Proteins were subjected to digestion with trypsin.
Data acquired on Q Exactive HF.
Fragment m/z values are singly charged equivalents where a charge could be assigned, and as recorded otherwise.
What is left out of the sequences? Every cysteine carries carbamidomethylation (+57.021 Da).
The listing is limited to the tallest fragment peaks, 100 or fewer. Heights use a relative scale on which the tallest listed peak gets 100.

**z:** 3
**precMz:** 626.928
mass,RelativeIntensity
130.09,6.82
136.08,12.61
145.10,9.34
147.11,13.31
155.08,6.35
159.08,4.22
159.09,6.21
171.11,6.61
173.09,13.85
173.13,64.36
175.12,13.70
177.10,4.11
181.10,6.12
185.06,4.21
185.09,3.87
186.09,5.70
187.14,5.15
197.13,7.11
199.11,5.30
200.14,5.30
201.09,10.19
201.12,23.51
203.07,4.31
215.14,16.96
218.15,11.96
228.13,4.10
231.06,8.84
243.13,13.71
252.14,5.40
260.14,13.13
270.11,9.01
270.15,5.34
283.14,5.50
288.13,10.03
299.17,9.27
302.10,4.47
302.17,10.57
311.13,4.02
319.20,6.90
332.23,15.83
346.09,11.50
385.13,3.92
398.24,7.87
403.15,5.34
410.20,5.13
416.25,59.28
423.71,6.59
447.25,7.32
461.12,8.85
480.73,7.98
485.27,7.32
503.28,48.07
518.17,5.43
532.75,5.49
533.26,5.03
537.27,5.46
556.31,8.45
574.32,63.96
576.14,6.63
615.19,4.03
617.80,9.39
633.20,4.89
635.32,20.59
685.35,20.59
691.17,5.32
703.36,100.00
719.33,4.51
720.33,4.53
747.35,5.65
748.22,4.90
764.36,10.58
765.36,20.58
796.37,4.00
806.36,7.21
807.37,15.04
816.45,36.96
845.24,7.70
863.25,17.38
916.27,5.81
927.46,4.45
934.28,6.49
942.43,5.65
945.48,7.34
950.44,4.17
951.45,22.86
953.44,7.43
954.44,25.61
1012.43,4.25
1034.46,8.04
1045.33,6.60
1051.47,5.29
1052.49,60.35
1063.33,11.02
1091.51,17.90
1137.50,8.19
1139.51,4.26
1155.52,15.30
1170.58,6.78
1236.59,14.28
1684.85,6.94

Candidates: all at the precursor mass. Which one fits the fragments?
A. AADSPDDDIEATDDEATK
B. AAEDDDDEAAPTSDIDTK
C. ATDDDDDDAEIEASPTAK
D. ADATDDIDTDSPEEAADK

C fits best.

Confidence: confident
Peaks accounted for:
- y1-NH3, 130.09
- a2, 145.10
- y1, 147.11
- b2-H2O, 155.08
- int(AS), 159.08
- int(PT-CO), 171.11
- b2, 173.09
- int(PT-H2O), 181.10
- int(SP), 185.09
- int(PT), 199.11
- y2-H2O, 200.14
- int(AE), 201.09
- y2-NH3, 201.12
- int(DD-CO), 203.07
- int(EI-CO), 215.14
- y2, 218.15
- int(DD), 231.06
- int(EI), 243.13
- int(PTA-H2O), 252.14
- b3-H2O, 270.11
- int(PTA), 270.15
- int(DDA), 302.10
- y3-NH3, 302.17
- y3, 319.20
- int(DDD), 346.09
- b4-H2O, 385.13
- y4-H2O, 398.24
- b4, 403.15
- y4, 416.25
- int(DDDD), 461.12
- y5-H2O, 485.27
- y5, 503.28
- b5, 518.17
- y6-H2O, 556.31
- y6, 574.32
- b6-H2O, 615.19
- b6, 633.20
- y7-H2O, 685.35
- y7, 703.36
- b7, 748.22
- y8, 816.45
- b8-H2O, 845.24
- b8, 863.25
- b9-H2O, 916.27
- b9, 934.28
- y9, 945.48
- b10-H2O, 1045.33
- b10, 1063.33